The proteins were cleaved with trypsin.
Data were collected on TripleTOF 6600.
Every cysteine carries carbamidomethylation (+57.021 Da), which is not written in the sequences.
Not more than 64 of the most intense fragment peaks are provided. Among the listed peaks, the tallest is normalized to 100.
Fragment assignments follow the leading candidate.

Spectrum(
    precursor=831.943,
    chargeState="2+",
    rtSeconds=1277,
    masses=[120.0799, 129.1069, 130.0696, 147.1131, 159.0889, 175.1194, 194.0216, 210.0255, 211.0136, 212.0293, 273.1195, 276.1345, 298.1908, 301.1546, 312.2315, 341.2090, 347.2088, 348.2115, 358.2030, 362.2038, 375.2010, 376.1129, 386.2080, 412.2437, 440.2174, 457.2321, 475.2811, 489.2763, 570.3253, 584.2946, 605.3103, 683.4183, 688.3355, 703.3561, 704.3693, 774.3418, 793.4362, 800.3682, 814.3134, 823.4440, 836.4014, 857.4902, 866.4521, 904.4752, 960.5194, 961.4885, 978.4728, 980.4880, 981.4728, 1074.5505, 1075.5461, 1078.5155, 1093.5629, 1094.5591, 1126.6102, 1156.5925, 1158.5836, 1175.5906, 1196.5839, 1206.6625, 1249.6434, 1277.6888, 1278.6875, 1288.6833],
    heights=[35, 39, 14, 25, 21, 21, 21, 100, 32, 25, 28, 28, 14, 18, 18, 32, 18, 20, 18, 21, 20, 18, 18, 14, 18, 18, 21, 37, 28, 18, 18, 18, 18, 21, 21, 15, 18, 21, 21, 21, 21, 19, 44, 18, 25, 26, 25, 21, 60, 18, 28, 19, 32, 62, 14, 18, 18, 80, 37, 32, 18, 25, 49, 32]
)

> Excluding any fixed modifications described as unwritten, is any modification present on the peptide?
No, none.

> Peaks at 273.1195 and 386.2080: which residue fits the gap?
Delta = 113.0885; match: leucine or isoleucine (L/I) (residue mass 113.0841).

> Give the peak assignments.
175.1194: y1 +R, 489.2763: y4 +GEK, 866.4521: y7 +YVD, 980.4880: y8 +N, 1093.5629: y9 +I, 1206.6625: y10 +L, 1277.6888: y11 +A, 273.1195: b3 +SAN, 386.2080: b4 +I, 457.2321: b5 +A, 570.3253: b6 +L, 683.4183: b7 +I, 960.5194: b9 +NY, 1075.5461: y9-18, 440.2174: b5-17, 1156.5925: b11-18, 823.4440: prec-17^2+

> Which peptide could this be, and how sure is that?
SANIALINYVDGEKR, probability 99%

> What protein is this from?
Large ribosomal subunit protein uL2 (rplB, Q6HPQ5), residues 88 to 102.

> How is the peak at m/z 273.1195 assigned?
m/z 273.1195 is labelled b3, which refers to the first 3 residues (SAN), charge 1+.